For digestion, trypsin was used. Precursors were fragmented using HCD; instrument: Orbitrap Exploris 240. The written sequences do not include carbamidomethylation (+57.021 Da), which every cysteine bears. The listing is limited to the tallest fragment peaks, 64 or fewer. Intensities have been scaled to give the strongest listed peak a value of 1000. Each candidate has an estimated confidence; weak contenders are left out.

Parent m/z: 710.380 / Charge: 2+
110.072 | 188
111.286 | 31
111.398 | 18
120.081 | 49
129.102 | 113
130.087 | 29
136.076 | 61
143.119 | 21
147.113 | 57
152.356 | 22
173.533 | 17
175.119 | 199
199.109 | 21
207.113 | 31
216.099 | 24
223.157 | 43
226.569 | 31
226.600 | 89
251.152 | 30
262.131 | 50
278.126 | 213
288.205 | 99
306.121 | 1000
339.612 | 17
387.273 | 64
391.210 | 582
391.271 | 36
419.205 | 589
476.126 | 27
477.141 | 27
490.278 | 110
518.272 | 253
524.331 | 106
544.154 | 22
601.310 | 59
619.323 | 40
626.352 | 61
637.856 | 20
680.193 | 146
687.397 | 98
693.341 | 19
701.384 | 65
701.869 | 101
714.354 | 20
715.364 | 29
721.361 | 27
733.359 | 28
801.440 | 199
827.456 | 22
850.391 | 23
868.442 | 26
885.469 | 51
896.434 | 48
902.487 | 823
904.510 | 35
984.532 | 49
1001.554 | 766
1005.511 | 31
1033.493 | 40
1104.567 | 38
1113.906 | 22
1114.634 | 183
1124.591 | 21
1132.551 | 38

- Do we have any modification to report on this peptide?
  Modified: yes (cyclisation to pyroglutamate on the N-terminus).

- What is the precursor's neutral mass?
  1418.745 Da [(m/z − 1.00728) × 2].

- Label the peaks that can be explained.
  b3 (306.121), y7 (902.487), y8 (1001.554), b4 (419.205), a4 (391.210), b5 (518.272), a3 (278.126), y1 (175.119), y6 (801.440), imm. H (110.072), y9 (1114.634), a5 (490.278), y4 (524.331), precursor-NH3++ (701.869), y2 (288.205), y5 (687.397), precursor-H2O++ (701.384), y3 (387.273), y10++ (626.352), imm. Y (136.076), b6-H2O (601.310), y7-NH3 (885.469), y8-NH3 (984.532), b8 (896.434), int HI-CO (223.157), b9 (1033.493), b6 (619.323), b10 (1132.551), a10 (1104.567), int HI (251.152), b7 (733.359), int TN (216.099)

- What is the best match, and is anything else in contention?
  (-17.03)-QGHIVTNYHVIR 0.99

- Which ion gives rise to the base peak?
  m/z 306.121 is b3: the first 3 residues (QGH), charge 1+.

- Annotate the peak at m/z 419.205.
  The m/z 419.205 peak is b4, meaning the first 4 residues (QGHI), charge 1+.

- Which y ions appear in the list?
  y1, y2, y3, y4, y5, y6, y7, y8, y9 and y10.